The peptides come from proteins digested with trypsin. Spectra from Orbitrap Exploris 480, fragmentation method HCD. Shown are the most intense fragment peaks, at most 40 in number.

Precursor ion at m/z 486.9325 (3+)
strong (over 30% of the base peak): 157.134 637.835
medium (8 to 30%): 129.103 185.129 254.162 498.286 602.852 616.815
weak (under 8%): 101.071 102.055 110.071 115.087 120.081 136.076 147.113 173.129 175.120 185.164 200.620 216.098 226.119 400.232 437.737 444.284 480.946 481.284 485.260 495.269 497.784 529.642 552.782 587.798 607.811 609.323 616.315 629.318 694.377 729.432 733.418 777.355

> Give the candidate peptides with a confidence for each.
AIGIDRFGASAPAGR (very strong, 99%)

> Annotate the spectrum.
175.120 [y1 +R]; 400.232 [y4 +PAG]; 200.620 [y4++]; 495.269 [y10++]; 552.782 [y11++ +D]; 609.323 [y12++ +I]; 637.835 [y13++ +G]; 694.377 [y14++ +I]; 185.129 [b2 +AI]; 629.318 [y13-NH3++]; 157.134 [a2]; 216.098 [int(GAS)]; 226.119 [int(PAG)]; 120.081 [imm. F]

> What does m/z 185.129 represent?
The peak at m/z 185.129 is assigned to b2, which represents the first 2 residues (AI), charge 1+.

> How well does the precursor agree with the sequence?
The expected m/z is 486.9319, making the error +1.2 ppm.

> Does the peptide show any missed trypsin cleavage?
1 in total, after R6.